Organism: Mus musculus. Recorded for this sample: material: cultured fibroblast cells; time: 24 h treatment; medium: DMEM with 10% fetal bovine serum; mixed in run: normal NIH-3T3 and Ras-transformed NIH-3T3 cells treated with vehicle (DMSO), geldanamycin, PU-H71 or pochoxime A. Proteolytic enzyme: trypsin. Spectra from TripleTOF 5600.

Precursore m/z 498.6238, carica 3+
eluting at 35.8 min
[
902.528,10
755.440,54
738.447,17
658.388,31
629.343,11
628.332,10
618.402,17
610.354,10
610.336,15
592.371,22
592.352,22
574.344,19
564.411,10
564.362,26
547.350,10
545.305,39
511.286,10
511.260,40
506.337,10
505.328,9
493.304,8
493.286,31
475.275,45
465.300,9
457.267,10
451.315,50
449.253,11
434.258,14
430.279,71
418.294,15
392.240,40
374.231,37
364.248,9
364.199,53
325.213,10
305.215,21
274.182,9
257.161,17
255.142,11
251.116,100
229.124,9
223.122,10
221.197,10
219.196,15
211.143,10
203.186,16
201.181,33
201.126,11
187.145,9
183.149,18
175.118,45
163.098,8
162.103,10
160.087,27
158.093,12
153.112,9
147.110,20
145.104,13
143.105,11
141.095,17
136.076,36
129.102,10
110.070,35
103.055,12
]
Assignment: (+304.21)-STVFPLDGVVR, high
Calculated mass: 1492.8556 Da | Precursor error: -4.1 ppm | Share of listed intensity explained: 35% | Cleavages seen: 9 of 10 | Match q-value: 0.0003 | Source protein: Germinal-center associated nuclear protein (Mcm3ap, Q9WUU9) | Protein's organism: Mus musculus | Order not fixed by the main ion series: G8-V9
Peak annotations: y1-NH3 (158.093), y1 (175.118), y2-NH3 (257.161), y2 (274.182), a1 (364.248), b1 (392.240), y4 (430.279), a2 (465.300), b2-H2O (475.275), b2 (493.286), y5 (545.305), a3 (564.362), b3-H2O (574.344), b3 (592.352), y6 (658.388), y7 (755.440)